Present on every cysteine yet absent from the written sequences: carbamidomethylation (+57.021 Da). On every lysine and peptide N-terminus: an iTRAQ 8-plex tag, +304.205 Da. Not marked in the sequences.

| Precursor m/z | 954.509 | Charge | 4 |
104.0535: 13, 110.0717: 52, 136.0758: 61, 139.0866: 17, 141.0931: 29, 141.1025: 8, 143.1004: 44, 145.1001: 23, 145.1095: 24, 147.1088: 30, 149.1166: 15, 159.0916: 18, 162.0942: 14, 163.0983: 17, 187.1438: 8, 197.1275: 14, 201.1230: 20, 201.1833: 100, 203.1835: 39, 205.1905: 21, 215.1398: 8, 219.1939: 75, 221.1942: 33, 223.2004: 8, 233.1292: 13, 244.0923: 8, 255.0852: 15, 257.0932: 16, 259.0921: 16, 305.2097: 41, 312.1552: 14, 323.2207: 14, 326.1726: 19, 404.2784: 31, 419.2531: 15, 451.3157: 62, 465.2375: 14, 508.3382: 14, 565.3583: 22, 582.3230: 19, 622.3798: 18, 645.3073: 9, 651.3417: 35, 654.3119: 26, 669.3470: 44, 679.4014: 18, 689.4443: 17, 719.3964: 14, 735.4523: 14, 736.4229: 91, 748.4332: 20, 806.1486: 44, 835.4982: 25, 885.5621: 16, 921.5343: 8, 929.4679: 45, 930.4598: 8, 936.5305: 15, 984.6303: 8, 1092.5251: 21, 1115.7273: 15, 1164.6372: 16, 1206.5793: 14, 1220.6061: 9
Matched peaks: 451.3157 is y1 +K; 565.3583 is y2 +N; 679.4014 is y3 +N; 736.4229 is y4 +G; 936.5305 is y6 +TV; 1164.6372 is y8 +DL; 419.2531 is b1 +N; 669.3470 is b3 +YS; 929.4679 is b5 +PY; 1092.5251 is b6 +Y; 719.3964 is y4-NH3; 651.3417 is b3-H2O; 136.0758 is immonium Y; 305.2097 is tag ion
Proposed peptides:
1. NYSPYYNTIDDLKDQIVDLTVGNNK	firm, 99%
Monoisotopic mass: 3814.0193 Da
Explained intensity: 32%
Bonds covered: 10 of 24
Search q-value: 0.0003
Source protein: Keratin, type I cytoskeletal 9 (KRT9, P35527)
Position in protein: 200-224
Protein's organism: Homo sapiens
Neutral mass: 3814.007 Da
Order not fixed by the main ion series: Y2-S3, P4-Y5, N7-V17, D18-L19, T20-V21

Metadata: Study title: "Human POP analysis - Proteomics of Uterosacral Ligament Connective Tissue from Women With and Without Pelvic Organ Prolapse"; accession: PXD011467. The sample was obtained from Homo sapiens. Conditions of this sample: material: uterosacral ligament connective tissue. Protease used: trypsin. MS instrument: Q Exactive.